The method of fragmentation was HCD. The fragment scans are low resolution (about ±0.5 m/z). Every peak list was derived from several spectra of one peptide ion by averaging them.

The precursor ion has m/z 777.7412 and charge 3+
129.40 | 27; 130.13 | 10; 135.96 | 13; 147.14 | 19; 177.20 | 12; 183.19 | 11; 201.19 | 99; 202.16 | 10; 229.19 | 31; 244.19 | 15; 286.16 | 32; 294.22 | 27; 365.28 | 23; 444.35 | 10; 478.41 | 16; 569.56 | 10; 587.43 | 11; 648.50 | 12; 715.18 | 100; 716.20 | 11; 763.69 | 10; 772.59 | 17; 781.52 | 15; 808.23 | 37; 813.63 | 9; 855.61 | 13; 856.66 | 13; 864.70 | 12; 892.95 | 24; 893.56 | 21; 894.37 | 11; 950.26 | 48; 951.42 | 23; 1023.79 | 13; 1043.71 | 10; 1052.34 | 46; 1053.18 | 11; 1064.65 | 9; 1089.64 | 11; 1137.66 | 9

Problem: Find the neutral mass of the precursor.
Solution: With 1.00728 as the proton mass, (m/z − 1.00728) × 3 = 2330.202 Da.

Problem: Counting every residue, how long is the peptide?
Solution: 22 residues long.

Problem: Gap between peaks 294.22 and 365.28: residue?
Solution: The step is 71.06; alanine (A) has residue mass 71.04 and matches it.

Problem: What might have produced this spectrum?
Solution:
  DIGFNGLADPNRVAQDAVIAFK 99%

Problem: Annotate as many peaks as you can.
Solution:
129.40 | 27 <unassigned>; 130.13 | 10 <y1-17>; 135.96 | 13 <unassigned>; 147.14 | 19 <y1>; 177.20 | 12 <unassigned>; 183.19 | 11 <y3^2>; 201.19 | 99 <a2>; 202.16 | 10 <unassigned>; 229.19 | 31 <b2>; 244.19 | 15 <unassigned>; 286.16 | 32 <b3>; 294.22 | 27 <y2>; 365.28 | 23 <y3>; 444.35 | 10 <unassigned>; 478.41 | 16 <y4>; 569.56 | 10 <unassigned>; 587.43 | 11 <unassigned>; 648.50 | 12 <y6>; 715.18 | 100 <y13^2>; 716.20 | 11 <unassigned>; 763.69 | 10 <unassigned>; 772.59 | 17 <y14^2>; 781.52 | 15 <unassigned>; 808.23 | 37 <y15^2>; 813.63 | 9 <unassigned>; 855.61 | 13 <y16-18^2>; 856.66 | 13 <unassigned>; 864.70 | 12 <y16^2>; 892.95 | 24 <y17^2>; 893.56 | 21 <unassigned>; 894.37 | 11 <unassigned>; 950.26 | 48 <y18^2>; 951.42 | 23 <unassigned>; 1023.79 | 13 <y19^2>; 1043.71 | 10 <unassigned>; 1052.34 | 46 <y20^2>; 1053.18 | 11 <unassigned>; 1064.65 | 9 <unassigned>; 1089.64 | 11 <unassigned>; 1137.66 | 9 <unassigned>

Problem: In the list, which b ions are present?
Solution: b2 and b3.